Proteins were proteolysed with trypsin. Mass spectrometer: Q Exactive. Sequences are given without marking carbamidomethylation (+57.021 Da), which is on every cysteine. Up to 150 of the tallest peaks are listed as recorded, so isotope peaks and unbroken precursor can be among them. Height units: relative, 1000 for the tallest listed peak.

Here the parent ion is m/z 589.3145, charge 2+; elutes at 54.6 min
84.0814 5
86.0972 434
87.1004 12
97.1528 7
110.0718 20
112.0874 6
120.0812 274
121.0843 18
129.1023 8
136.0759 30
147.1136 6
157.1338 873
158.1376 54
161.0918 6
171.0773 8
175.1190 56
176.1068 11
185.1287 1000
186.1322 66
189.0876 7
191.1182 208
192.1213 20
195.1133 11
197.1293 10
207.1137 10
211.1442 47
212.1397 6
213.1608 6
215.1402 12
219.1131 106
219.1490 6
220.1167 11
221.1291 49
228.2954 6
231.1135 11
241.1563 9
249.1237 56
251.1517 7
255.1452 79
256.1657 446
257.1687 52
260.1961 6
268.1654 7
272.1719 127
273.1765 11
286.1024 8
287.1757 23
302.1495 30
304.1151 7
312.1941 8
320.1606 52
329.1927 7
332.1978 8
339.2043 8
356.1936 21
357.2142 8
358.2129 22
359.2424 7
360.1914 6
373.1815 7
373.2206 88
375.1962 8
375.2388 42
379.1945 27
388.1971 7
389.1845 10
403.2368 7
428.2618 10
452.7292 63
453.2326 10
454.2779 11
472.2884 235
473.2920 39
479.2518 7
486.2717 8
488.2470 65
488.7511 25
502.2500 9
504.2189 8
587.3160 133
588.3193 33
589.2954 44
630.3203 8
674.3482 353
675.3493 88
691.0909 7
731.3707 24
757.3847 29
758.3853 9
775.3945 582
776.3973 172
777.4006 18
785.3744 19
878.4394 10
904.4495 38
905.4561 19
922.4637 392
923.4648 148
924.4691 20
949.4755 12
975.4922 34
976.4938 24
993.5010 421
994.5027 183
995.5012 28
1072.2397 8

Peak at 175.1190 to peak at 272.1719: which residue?
The separation is 97.0529, consistent with proline (P) at residue mass 97.0528.

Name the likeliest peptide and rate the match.
  ALAFTSDVTPR, high

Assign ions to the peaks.
175.12  y1
272.17  y2
373.22  y3
472.29  y4
587.32  y5
674.35  y6
775.39  y7
388.20  y7²⁺
922.46  y8
993.50  y9
185.13  b2
256.17  b3
403.24  b4
255.15  y2-NH3
356.19  y3-NH3
454.28  y4-H2O
757.38  y7-H2O
379.19  y7-H2O²⁺
904.45  y8-H2O
452.73  y8-H2O²⁺
975.49  y9-H2O
488.25  y9-H2O²⁺
486.27  b5-H2O
157.13  a2
375.24  a4
161.09  int. TS-CO
171.08  int. TS-H2O
189.09  int. TS
191.12  int. AF-CO
219.11  int. AF
221.13  int. FT-CO
231.11  int. FT-H2O
249.12  int. FT
286.10  int. TSD-H2O
302.15  int. AFT-H2O
304.12  int. TSD
320.16  int. AFT
332.20  int. LAF
86.10  imm. L/I
112.09  imm. R-NH3
120.08  imm. F
87.10  imm. L/I iso1
121.08  imm. F iso1
158.14  a2 iso1
186.13  b2 iso1
192.12  int. AF-CO iso1
220.12  int. AF iso1
257.17  b3 iso1
273.18  y2 iso1
453.23  y8-H2O²⁺ iso1
473.29  y4 iso1
488.75  y9-H2O²⁺ iso1
588.32  y5 iso1
675.35  y6 iso1
758.39  y7-H2O iso1
776.40  y7 iso1
777.40  y7 iso2
905.46  y8-H2O iso1
923.46  y8 iso1
924.47  y8 iso2
976.49  y9-H2O iso1
994.50  y9 iso1
995.50  y9 iso2

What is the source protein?
Phosphoribosylformylglycinamidine synthase subunit PurL (purL, A1B943), residues 445 to 455.

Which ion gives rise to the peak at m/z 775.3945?
m/z 775.3945 is identified as y7, representing the last 7 residues (TSDVTPR), charge 1+.

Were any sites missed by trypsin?
None were missed.